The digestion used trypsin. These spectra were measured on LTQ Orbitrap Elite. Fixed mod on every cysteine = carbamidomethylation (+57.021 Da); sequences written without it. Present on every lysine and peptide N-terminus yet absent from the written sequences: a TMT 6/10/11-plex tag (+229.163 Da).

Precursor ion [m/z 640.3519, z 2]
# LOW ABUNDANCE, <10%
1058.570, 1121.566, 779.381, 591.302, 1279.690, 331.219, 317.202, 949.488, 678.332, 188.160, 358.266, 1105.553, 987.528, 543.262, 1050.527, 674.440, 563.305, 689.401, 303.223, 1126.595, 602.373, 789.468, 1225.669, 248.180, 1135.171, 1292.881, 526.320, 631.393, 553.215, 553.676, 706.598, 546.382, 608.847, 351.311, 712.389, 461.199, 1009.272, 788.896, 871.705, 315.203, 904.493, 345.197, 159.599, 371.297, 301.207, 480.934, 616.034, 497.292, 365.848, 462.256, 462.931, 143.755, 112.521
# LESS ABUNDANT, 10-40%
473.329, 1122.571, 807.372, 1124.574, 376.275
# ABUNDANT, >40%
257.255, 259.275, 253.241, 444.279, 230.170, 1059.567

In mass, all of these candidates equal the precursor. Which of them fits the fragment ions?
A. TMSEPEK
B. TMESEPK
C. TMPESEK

Candidate B. Per candidate, the matched b and y ions number 6 for A, 10 for B and 4 for C.

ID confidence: 0.99
Peak annotations:
ion	m/z
cleaved tag	230.17
y2	473.33
b5	807.37
y1	376.28
a5	779.38
b3	591.30
precursor	1279.69
b1	331.22
y6	949.49
b4	678.33
y1-H2O	358.27
a3	563.31
y4	689.40
a1	303.22
y3	602.37
b2	462.26